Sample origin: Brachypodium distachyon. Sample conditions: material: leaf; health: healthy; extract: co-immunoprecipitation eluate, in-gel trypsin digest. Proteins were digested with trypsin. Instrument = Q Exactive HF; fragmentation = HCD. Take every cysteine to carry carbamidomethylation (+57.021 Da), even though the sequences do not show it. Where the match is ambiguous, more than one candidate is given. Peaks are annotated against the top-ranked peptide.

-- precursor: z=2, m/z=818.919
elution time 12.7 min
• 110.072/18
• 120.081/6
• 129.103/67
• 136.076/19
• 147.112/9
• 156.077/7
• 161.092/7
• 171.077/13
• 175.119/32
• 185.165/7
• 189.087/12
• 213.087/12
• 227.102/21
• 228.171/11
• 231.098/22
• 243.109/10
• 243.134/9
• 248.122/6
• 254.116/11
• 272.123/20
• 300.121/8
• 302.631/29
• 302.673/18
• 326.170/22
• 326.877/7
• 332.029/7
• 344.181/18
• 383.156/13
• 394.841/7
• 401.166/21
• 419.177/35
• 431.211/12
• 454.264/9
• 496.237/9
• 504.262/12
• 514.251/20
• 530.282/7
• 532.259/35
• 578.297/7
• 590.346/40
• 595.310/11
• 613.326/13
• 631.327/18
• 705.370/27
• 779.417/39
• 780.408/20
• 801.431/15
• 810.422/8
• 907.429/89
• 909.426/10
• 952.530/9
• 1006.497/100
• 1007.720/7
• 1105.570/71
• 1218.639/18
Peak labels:
m/z 161.092: a2
m/z 171.077: b2-H2O
m/z 175.119: y1
m/z 189.087: b2
m/z 213.087: internal TE-H2O
m/z 231.098: internal TE
m/z 243.134: internal EL
m/z 272.123: b3-H2O
m/z 326.170: internal TEL-H2O
m/z 344.181: internal TEL
m/z 401.166: b4-H2O
m/z 419.177: b4
m/z 431.211: internal STEL
m/z 504.262: a5
m/z 514.251: b5-H2O
m/z 532.259: b5
m/z 590.346: y5
m/z 613.326: b6-H2O
m/z 631.327: b6
m/z 705.370: y6
m/z 907.429: y8
m/z 1006.497: y9
m/z 1105.570: y10
m/z 1218.639: y11
Sequences that fit: {"TSTELVVSDDGKMVR": "secure"}
Mods: none | Calculated mass: 1635.8138 Da | Share of listed intensity explained: 61% | Bonds covered: 8 of 14 | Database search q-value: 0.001 | Protein: HTH La-type RNA-binding domain-containing protein (LOC100831659, I1I957) | Residues: 158-172 | Species: Brachypodium distachyon | Stretches of unproven order: T1-S2, T3-E4, S8-D9, G11-V14